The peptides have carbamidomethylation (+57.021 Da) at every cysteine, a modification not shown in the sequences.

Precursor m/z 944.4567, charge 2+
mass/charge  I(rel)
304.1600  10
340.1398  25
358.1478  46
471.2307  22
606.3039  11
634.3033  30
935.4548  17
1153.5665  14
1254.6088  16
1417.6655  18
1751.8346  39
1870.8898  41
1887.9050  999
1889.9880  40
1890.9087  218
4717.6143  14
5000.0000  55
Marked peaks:
| m/z | ion |
|---|---|
| 304.1600 | y2 |
| 1153.5665 | y9 |
| 1254.6088 | y10 |
| 1417.6655 | y11 |
| 358.1478 | b3 |
| 471.2307 | b4 |
| 634.3033 | b5 |
| 340.1398 | b3-H2O |
| 606.3039 | a5 |
| 935.4548 | precursor-H2O++ |
| 1887.9050 | precursor |
Best hit: HGYIYTGTYVWKDER
Posterior probability: 0.90
PTMs: none
Monoisotopic mass: 1886.8951 Da
Mass error: +2.0 ppm
Order taken from the database: H1-Y3, G7-D13, E14-R15

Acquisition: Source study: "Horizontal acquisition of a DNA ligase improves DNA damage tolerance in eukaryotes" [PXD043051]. The analysed material came from Adineta vaga. Sample details: material: whole animal soluble protein extract. The proteins underwent trypsin digestion. Acquired on timsTOF Pro.